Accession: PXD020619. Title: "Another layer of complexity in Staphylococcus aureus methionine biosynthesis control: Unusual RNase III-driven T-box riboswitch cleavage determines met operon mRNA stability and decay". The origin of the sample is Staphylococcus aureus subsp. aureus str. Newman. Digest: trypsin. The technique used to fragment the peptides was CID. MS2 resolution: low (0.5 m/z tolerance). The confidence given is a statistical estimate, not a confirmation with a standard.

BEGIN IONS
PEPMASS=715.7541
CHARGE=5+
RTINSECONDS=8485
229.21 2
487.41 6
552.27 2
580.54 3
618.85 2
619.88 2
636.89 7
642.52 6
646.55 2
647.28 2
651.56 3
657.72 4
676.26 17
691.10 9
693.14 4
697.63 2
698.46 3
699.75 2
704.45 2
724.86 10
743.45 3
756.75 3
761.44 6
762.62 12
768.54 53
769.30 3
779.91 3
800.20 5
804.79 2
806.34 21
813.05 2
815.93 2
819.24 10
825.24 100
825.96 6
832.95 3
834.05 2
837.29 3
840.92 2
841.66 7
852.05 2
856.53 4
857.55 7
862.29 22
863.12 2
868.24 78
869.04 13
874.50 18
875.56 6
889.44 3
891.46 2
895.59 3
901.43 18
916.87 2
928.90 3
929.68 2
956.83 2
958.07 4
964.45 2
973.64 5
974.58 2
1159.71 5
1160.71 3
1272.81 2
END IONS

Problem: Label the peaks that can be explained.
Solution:
693.14: y12²⁺
691.10: y18³⁺
724.86: y19³⁺ +T
768.54: y20³⁺ +M
806.34: y21³⁺ +L
868.24: y23³⁺ +EG
901.43: y24³⁺ +V
704.45: b6
761.44: b7 +G
874.50: b8 +L
973.64: b9 +V
1159.71: b11 +EG
1272.81: b12 +L
762.62: y20-H2O³⁺
819.24: y22-H2O³⁺
862.29: y23-H2O³⁺
856.53: b8-H2O
857.55: b8-NH3
676.26: a6
825.24: y22³⁺ or y14²⁺
875.56: b8 isotope
974.58: b9 isotope
1160.71: b11 isotope

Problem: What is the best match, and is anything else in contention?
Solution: VLNDDFGLVEGLMTTIHAYTGDQNTQDAPHR[+10.0083]K[+8.0142] 99%

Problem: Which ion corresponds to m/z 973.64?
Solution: m/z 973.64 represents b9, namely the first 9 residues (VLNDDFGLV), charge 1+.

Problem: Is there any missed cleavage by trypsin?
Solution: None present.